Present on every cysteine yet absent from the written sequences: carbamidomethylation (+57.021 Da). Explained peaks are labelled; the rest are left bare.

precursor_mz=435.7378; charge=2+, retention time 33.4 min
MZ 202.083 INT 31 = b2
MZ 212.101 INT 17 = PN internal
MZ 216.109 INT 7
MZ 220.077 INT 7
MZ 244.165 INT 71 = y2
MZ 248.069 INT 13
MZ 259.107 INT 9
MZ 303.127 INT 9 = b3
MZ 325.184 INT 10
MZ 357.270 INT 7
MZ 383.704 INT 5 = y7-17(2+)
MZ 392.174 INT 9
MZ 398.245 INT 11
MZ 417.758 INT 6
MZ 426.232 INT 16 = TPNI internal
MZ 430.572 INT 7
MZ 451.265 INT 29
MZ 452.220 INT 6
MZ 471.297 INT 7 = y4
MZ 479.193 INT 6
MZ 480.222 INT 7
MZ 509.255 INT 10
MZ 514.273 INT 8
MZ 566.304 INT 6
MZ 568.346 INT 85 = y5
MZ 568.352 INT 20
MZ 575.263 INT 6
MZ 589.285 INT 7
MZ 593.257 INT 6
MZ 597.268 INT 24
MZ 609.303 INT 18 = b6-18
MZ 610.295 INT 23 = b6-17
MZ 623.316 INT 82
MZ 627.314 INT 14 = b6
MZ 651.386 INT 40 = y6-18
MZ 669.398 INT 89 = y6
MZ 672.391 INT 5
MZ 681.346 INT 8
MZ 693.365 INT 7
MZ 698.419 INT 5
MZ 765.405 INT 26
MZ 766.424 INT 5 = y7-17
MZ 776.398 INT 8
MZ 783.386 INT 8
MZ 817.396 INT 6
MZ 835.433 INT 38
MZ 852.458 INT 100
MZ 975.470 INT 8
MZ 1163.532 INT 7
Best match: SNTPNIPK
Confidence: high, 95%
Modified residues: none; Molecular formula: C37H63N11O13; Precursor error: +0.4 ppm; Explained intensity: 45%; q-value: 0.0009

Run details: The sample is from Xenopus laevis. Conditions of this sample: material: chromatin immunoprecipitate from sperm nuclei replicated in egg extract; extract: formaldehyde cross-linked chromatin immunoprecipitation, in-gel tryptic digest. Proteins were proteolysed with trypsin. The instrument in this experiment was TripleTOF 4600.